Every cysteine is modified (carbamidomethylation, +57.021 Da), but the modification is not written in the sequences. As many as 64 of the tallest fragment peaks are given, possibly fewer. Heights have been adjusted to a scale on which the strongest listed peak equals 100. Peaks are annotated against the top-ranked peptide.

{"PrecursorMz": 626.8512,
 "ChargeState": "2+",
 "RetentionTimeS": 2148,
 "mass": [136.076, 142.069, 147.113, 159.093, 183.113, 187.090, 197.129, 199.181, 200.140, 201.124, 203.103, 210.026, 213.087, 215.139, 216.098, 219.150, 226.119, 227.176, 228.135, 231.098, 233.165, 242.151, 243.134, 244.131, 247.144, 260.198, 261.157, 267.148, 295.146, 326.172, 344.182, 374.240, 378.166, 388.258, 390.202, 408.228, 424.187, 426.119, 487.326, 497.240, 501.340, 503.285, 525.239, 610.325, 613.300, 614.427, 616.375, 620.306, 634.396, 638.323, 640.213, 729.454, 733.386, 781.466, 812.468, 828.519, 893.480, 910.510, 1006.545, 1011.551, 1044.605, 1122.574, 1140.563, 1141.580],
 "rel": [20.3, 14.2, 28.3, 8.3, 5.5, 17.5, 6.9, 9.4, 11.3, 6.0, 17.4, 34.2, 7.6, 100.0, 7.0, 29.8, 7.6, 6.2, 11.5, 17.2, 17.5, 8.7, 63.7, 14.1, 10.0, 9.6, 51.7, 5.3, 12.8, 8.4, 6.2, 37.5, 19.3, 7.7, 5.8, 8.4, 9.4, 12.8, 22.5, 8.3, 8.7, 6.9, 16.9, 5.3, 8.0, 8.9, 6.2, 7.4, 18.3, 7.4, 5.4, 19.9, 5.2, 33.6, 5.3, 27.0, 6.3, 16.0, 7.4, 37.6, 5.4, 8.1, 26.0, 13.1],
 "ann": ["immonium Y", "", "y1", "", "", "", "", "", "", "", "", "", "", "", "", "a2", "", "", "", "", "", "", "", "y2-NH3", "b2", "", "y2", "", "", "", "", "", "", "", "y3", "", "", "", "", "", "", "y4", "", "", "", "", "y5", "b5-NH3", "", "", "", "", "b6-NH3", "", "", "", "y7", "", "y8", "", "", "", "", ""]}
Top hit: FVLNYLIENK [secure, 99%]
PTMs: none | Error: +1.2 ppm | Matched intensity: 20% | Backbone bonds with an ion: 7 of 9 | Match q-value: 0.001 | Order not shown by the fragments: F1-V2, N4-Y5

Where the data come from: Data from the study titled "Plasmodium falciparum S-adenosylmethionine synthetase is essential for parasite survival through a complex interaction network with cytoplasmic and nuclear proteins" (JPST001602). Sample conditions: organism: Plasmodium falciparum; strain: NF54; extract: streptavidin pull-down of biotinylated proteins; method: nanoLC-MS/MS Orbitrap Exploris 480 DDA positive mode. Proteolytic enzyme: trypsin. The fragments were produced by HCD.